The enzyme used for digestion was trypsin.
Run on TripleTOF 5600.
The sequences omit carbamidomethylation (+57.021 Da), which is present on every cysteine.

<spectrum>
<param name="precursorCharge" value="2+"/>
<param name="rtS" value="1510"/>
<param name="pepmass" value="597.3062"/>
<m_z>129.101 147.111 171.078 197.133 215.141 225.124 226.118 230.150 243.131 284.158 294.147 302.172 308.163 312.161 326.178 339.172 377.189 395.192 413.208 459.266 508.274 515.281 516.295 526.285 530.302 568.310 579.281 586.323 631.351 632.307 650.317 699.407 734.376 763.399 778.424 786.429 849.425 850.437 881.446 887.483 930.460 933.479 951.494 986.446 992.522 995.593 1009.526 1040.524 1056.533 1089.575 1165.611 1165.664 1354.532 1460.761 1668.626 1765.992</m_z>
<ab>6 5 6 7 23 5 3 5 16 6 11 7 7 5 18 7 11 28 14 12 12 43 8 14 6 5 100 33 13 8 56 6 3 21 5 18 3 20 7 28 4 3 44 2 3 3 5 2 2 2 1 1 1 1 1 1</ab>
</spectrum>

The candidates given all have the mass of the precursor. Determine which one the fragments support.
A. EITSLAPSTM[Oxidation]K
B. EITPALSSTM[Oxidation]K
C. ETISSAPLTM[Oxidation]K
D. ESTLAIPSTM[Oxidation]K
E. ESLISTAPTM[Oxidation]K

Answer: A
Ion matches (b and y): 9 for A, 7 for B, 6 for C, 5 for D and 3 for E.

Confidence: 0.99
Labelled peaks: 129.10 y1-H2O; 147.11 y1; 215.14 a2; 225.12 b2-H2O; 230.15 y2-CH4SO; 243.13 b2; 284.16 int(ITS-H2O); 294.15 y2; 302.17 int(ITS); 377.19 y3-H2O; 395.19 y3; 413.21 b4-H2O; 515.28 y5-CH4SO; 526.29 b5-H2O; 579.28 y5; 632.31 y6-H2O; 650.32 y6; 763.40 y7; 786.43 y8-CH4SO; 850.44 y8; 887.48 y9-CH4SO; 933.48 y9-H2O; 951.49 y9